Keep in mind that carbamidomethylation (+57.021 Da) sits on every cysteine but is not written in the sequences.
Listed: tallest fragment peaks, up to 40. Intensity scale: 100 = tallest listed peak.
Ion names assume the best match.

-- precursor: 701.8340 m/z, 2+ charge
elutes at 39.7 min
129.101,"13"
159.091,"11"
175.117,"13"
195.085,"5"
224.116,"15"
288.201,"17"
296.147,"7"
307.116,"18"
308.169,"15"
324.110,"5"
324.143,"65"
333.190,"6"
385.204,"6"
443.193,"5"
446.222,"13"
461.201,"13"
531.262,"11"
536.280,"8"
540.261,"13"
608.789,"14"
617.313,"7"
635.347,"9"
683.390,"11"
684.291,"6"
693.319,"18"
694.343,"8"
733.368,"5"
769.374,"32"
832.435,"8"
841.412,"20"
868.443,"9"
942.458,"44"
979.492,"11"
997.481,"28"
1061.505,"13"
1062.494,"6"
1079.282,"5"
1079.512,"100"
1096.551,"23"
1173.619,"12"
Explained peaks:
* 175.12 = y1 +R
* 288.20 = y2 +L
* 694.34 = y5 +YNE
* 841.41 = y6 +F
* 942.46 = y7 +T
* 1079.51 = y8 +H
* 540.26 = y8++
* 608.79 = y9++ +H
* 324.14 = b2 +WH
* 461.20 = b3 +H
* 1061.51 = y8-H2O
* 1062.49 = y8-NH3
* 531.26 = y8-H2O++
* 443.19 = b3-H2O
* 296.15 = a2
* 693.32 = p-NH3++
* 159.09 = imm(W)
ID: WHHTFYNELR, 99%
PTMs: none; Chemical formula: C66H87N19O16; Mass error: -3.1 ppm; Intensity explained: 58%; Bonds covered: 7 of 9; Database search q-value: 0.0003; Specificity: one end was not made by the enzyme

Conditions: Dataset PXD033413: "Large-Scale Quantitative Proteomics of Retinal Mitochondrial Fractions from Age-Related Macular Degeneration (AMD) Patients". The sample under study is from Homo sapiens. Conditions of this sample: material: retinal pigment epithelium, organelle-enriched fraction; clinical group: no AMD (Minnesota Grading System stage 1). Digestion was done with trypsin. Instrument = Orbitrap Fusion Lumos.